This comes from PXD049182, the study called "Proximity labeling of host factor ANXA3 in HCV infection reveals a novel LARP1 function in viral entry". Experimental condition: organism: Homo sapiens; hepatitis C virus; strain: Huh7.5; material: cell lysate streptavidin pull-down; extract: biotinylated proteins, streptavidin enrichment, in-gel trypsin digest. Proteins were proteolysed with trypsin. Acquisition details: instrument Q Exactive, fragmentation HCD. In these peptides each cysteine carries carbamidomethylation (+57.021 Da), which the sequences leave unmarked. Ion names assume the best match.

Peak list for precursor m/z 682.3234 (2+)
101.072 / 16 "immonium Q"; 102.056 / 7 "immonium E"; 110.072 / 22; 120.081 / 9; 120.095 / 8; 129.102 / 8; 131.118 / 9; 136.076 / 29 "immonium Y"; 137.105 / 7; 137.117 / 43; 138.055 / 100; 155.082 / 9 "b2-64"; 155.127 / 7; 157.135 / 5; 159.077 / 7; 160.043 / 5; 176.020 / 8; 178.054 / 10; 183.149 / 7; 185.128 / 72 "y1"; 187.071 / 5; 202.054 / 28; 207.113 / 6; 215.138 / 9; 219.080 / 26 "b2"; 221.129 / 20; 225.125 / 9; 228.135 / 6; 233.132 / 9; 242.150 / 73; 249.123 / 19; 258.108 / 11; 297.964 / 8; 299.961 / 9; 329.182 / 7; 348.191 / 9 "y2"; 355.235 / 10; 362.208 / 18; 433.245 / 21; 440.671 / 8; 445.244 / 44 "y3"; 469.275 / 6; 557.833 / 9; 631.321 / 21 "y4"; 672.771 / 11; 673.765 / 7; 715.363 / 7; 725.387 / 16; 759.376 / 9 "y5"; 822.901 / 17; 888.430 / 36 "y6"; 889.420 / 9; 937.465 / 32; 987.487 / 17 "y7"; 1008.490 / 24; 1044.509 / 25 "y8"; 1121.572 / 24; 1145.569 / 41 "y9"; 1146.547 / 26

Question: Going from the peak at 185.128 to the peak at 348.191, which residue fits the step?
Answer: The gap amounts to 163.063; the matching residue is tyrosine (Y) at residue mass 163.063.

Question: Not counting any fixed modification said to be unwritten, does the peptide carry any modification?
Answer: Yes. Reportable: oxidation on M2 and a heavy SILAC label on R11.

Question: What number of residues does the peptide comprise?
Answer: It contains 11 residues.

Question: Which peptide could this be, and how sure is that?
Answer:
1) AM[Oxidation]TGVEQWPYR[Label:13C(6)15N(4)] - 99%

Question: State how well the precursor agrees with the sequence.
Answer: The theoretical m/z is 682.3206, which gives an error of +4.1 ppm.